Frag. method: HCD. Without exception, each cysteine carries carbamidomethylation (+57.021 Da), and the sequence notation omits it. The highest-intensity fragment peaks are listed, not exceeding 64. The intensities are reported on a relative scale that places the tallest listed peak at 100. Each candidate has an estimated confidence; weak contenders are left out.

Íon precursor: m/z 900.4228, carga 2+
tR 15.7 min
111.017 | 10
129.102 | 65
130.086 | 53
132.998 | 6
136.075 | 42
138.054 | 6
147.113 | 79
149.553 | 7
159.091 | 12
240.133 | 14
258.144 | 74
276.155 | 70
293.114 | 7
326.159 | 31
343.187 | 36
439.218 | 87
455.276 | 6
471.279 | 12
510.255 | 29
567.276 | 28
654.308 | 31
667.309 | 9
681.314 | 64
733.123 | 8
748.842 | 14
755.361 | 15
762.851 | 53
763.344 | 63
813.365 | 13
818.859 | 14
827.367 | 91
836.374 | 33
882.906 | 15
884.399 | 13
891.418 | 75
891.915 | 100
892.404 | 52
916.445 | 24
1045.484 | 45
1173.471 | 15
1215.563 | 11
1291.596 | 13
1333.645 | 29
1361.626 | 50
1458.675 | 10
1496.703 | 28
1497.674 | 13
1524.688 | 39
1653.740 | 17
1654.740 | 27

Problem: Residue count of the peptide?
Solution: Peptide length = 15 residues.

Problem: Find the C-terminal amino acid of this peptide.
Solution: It is lysine (K).

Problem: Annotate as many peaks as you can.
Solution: {"147.113": "y1", "276.155": "y2", "439.218": "y3", "510.255": "y4", "567.276": "y5", "654.308": "y6", "755.361": "y7", "884.399": "y8", "1173.471": "y10", "343.187": "b2", "471.279": "b3", "916.445": "b7", "1045.484": "b8", "1361.626": "b12", "681.314": "b12^2+", "1524.688": "b13", "762.851": "b13^2+", "1653.740": "b14", "827.367": "b14^2+", "129.102": "y1-H2O", "130.086": "y1-NH3", "258.144": "y2-H2O", "326.159": "b2-NH3", "1215.563": "b10-H2O", "818.859": "b14-NH3^2+", "891.418": "precursor-H2O^2+", "891.915": "precursor-NH3^2+", "293.114": "internal YE", "136.075": "imm. Y", "159.091": "imm. W", "1654.740": "b14 iso1"}

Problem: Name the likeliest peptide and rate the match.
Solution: {"WRKGVCEETSGAYEK": "99%"}

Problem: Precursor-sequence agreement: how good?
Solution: Compared with the calculated m/z (900.4227), the error amounts to +0.1 ppm.